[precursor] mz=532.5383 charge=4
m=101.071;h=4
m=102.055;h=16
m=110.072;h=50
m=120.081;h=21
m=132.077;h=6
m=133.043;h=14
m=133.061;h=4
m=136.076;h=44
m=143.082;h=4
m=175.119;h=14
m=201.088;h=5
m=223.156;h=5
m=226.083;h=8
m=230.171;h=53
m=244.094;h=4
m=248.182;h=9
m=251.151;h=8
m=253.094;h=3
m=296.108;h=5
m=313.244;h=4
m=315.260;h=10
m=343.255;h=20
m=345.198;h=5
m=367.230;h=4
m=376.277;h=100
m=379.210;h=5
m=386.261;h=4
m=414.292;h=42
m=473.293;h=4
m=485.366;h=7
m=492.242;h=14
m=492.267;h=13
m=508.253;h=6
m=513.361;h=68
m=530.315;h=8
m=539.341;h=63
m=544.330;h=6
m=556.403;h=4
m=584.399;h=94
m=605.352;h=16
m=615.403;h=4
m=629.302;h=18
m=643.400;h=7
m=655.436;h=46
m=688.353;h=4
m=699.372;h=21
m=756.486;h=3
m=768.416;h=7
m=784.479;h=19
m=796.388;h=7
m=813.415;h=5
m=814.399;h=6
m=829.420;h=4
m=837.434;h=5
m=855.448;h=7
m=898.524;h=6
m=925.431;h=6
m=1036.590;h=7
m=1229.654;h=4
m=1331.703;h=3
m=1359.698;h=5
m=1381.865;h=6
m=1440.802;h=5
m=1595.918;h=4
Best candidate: DK(+229.16)GIFLHLSNQHEFGR
How sure: 0.70
Competing matches: -
Neutral mass: 2126.124 Da
Fragment matches:
m=101.071;h=4 (imm. Q)
m=102.055;h=16 (imm. E)
m=110.072;h=50 (imm. H)
m=120.081;h=21 (imm. F)
m=132.077;h=6 (?)
m=133.043;h=14 (?)
m=133.061;h=4 (?)
m=136.076;h=44 (?)
m=143.082;h=4 (?)
m=175.119;h=14 (y1)
m=201.088;h=5 (?)
m=223.156;h=5 (?)
m=226.083;h=8 (?)
m=230.171;h=53 (intact tag)
m=244.094;h=4 (?)
m=248.182;h=9 (?)
m=251.151;h=8 (?)
m=253.094;h=3 (?)
m=296.108;h=5 (?)
m=313.244;h=4 (?)
m=315.260;h=10 (?)
m=343.255;h=20 (?)
m=345.198;h=5 (?)
m=367.230;h=4 (?)
m=376.277;h=100 (?)
m=379.210;h=5 (y3)
m=386.261;h=4 (?)
m=414.292;h=42 (?)
m=473.293;h=4 (b2)
m=485.366;h=7 (?)
m=492.242;h=14 (?)
m=492.267;h=13 (?)
m=508.253;h=6 (y4)
m=513.361;h=68 (?)
m=530.315;h=8 (b3)
m=539.341;h=63 (?)
m=544.330;h=6 (?)
m=556.403;h=4 (?)
m=584.399;h=94 (?)
m=605.352;h=16 (?)
m=615.403;h=4 (a4)
m=629.302;h=18 (?)
m=643.400;h=7 (b4)
m=655.436;h=46 (?)
m=688.353;h=4 (?)
m=699.372;h=21 (?)
m=756.486;h=3 (?)
m=768.416;h=7 (?)
m=784.479;h=19 (?)
m=796.388;h=7 (?)
m=813.415;h=5 (?)
m=814.399;h=6 (?)
m=829.420;h=4 (?)
m=837.434;h=5 (?)
m=855.448;h=7 (?)
m=898.524;h=6 (?)
m=925.431;h=6 (?)
m=1036.590;h=7 (?)
m=1229.654;h=4 (?)
m=1331.703;h=3 (?)
m=1359.698;h=5 (?)
m=1381.865;h=6 (?)
m=1440.802;h=5 (?)
m=1595.918;h=4 (?)

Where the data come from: organism=Homo sapiens. Sample details: strain: iPSC line with NKX2-1 GFP and SFTPC tdTomato reporters; material: iPSC-derived alveolar epithelial type 2 cells; genotype: doxycycline-inducible KRAS G12D in AAVS1; extract: whole proteome; tmt mix: doxycycline vs vehicle. The sample was digested using trypsin. The peptides were measured on Q Exactive HF-X. These are deconvoluted peaks, so an ion of higher charge, the precursor included, can appear at its 1+ m/z.